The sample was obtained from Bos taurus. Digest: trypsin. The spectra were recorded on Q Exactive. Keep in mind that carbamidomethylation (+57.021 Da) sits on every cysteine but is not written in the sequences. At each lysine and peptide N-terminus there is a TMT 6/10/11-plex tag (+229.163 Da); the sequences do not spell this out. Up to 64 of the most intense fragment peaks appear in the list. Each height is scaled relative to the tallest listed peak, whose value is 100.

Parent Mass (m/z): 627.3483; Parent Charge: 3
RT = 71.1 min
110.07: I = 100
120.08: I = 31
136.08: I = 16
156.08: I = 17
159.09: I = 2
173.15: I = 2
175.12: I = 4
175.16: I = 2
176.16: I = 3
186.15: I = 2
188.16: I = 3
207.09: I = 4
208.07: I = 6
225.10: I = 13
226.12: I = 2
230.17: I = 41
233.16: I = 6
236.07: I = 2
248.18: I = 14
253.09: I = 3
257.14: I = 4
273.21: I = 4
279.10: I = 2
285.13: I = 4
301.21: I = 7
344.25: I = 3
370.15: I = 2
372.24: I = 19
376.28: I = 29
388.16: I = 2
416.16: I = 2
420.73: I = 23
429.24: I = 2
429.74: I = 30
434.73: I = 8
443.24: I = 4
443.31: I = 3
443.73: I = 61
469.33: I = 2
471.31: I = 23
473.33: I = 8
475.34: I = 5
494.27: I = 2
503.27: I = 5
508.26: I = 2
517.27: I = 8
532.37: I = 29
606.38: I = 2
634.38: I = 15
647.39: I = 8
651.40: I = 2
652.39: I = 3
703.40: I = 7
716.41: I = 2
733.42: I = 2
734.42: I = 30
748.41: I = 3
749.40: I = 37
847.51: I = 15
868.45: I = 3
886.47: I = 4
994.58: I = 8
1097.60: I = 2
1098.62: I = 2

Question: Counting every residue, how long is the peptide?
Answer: 13 amino acid residues.

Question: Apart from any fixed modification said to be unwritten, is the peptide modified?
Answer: Yes, it is modified: deamidation on N5.

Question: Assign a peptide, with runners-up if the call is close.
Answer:
- AAVYN[+0.9840]HFISDGVK | 99%

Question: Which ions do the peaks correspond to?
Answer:
376.28  y1
475.34  y2
532.37  y3
647.39  y4
734.42  y5
847.51  y6
994.58  y7
301.21  b1
372.24  b2
471.31  b3
634.38  b4
749.40  b5
886.47  b6
443.73  b6++
517.27  b7++
716.41  y5-H2O
868.45  b6-H2O
434.73  b6-H2O++
508.26  b7-H2O++
273.21  a1
344.25  a2
606.38  a4
225.10  internal N[+0.9840]H-CO
253.09  internal N[+0.9840]H
257.14  internal HF-CO
279.10  internal YN[+0.9840]
285.13  internal HF
416.16  internal YN[+0.9840]H
110.07  Imm-H
120.08  Imm-F
136.08  Imm-Y
230.17  tag ion

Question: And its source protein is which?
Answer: Complement C3 (C3, Q2UVX4), residues 913 to 925.

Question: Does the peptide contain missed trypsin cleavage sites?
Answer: Missed cleavages: none.

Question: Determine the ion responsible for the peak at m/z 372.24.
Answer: It is b2 at m/z 372.24: the first 2 residues (AA), charge 1+.